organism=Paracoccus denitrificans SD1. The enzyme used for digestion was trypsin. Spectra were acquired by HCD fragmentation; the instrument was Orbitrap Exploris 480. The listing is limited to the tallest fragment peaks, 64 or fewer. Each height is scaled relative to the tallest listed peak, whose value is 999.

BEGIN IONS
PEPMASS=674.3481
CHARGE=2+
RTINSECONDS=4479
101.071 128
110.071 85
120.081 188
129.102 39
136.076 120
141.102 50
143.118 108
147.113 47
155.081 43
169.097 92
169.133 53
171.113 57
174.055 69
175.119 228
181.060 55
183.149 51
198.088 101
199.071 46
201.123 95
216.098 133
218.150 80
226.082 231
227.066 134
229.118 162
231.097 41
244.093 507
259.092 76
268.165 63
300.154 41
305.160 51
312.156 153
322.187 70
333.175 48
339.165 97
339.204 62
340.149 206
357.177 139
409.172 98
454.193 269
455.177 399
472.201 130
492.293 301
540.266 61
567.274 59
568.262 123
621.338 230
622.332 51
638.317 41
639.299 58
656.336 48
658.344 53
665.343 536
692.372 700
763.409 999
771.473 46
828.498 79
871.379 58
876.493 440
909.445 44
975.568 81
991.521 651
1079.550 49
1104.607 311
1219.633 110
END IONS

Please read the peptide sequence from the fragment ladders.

Charge 2+ and m/z 674.3481 put the neutral mass of the precursor at 1346.682 Da.

Beginning at water plus a proton (19.018), read the y ions from the C-terminus:
y1 175.119: +156.101 = R
y2 322.187: +147.068 = F
y4 492.293: +170.106 = a mass that would fit A + V, or G + L/I
y5 621.338: +129.045 = E
y6 692.372: +71.034 = A
y7 763.409: +71.037 = A
y8 876.493: +113.084 = L/I
y9 991.521: +115.028 = D
y10 1104.607: +113.086 = L/I
y11 1219.633: +115.026 = D
What is left from the last y ion to MH+: 128.06 = Q

b series, read from the N-terminus, starting from a proton (1.007):
b2 244.093: +243.086 = a mass that would fit D + Q, or E + N, or G + W
b3 357.177: +113.084 = L/I
b4 472.201: +115.024 = D

Partial sequence: QDLDLAAE[170.106 Da]FR. Leu and Ile weigh the same, so both are written L.

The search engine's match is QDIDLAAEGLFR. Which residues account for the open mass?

170.106 Da is GL, whose residues add up to 170.106.
Total: 1346.683 Da calculated, 1346.682 Da from the precursor.

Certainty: near certain
Annotated peaks: y7+ = 763.41, y6+ = 692.37, y9+ = 991.52, precursor-H2O++ = 665.34, b2+ = 244.09, y8+ = 876.49, b4-NH3+ = 455.18, y10+ = 1104.61, y4+ = 492.29, b4-H2O+ = 454.19, b2-H2O+ = 226.08, y5+ = 621.34, y1+ = 175.12, b3-NH3+ = 340.15, imm F = 120.08, int DI = 229.12, b3+ = 357.18, b2-NH3+ = 227.07, a2+ = 216.10, b4+ = 472.20, a1+ = 101.07, b5-NH3+ = 568.26, y11+ = 1219.63, int GL-CO = 143.12, b3-H2O+ = 339.17, int DI-CO = 201.12, y2+ = 322.19, b5-H2O+ = 567.27, b6-NH3+ = 639.30, int GL = 171.11, y2-NH3+ = 305.16, b6-H2O+ = 638.32, int DLA = 300.15